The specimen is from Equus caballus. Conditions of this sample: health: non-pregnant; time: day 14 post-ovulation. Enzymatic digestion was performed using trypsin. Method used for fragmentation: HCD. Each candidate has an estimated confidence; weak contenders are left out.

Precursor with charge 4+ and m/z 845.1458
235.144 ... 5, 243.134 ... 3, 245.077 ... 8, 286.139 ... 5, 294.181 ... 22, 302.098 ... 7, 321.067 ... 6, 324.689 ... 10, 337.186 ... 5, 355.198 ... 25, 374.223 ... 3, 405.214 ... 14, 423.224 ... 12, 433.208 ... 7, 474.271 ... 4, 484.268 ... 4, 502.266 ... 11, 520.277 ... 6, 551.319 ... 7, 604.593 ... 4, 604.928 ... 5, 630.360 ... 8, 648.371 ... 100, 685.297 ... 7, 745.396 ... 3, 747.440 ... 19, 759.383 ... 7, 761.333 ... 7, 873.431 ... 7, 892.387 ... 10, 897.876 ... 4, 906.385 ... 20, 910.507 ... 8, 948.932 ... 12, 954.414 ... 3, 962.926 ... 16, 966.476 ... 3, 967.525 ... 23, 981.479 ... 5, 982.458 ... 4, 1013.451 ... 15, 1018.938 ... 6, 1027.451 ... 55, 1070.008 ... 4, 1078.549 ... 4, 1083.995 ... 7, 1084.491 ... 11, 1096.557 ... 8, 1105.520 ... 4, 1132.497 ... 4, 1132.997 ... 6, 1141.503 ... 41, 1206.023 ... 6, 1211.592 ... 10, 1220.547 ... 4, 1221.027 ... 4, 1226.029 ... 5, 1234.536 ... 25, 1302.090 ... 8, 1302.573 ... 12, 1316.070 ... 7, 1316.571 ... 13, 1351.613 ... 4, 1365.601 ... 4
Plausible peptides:
1. C[+57.0215]C[+57.0215]TDSLAERRPC[+57.0215]FSALELDEGYVPKEFK (prob. 90%)
PTMs: carbamidomethylation on C1, carbamidomethylation on C2 and carbamidomethylation on C12 | Calculated monoisotopic mass: 3376.5526 Da | Precursor mass error: +0.4 ppm | Share of listed intensity explained: 81% | Backbone bonds with an ion: 13 of 27 | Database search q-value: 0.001 | From protein: Albumin (ALB, P35747) | Location: 499-526 | Taxon: Equus caballus
Fragment assignments: 294.181 [y2], 423.224 [y3], 551.319 [y4], 648.371 [y5], 324.689 [y5^2], 747.440 [y6], 374.223 [y6^2], 910.507 [y7], 967.525 [y8], 484.268 [y8^2], 1096.557 [y9], 1211.592 [y10], 321.067 [b2], 906.385 [b15^2], 604.593 [b15^3], 962.926 [b16^2], 1027.451 [b17^2], 685.297 [b17^3], 1083.995 [b18^2], 1141.503 [b19^2], 761.333 [b19^3], 1206.023 [b20^2], 1234.536 [b21^2], 1316.070 [b22^2], 1365.601 [b23^2], 405.214 [y3-H2O], 630.360 [y5-H2O], 1078.549 [y9-H2O], 897.876 [b15-NH3^2], 954.414 [b16-NH3^2], 1018.938 [b17-NH3^2], 1132.497 [b19-H2O^2], 1132.997 [b19-NH3^2], 1226.029 [b21-NH3^2], 243.134 [int(LE)], 245.077 [int(DE)], 302.098 [int(DEG)], 337.186 [int(PKE-H2O)], 355.198 [int(PKE)], 502.266 [int(PKEF)], 604.928 [b15^3 iso1], 1084.491 [b18^2 iso1], 1316.571 [b22^2 iso1]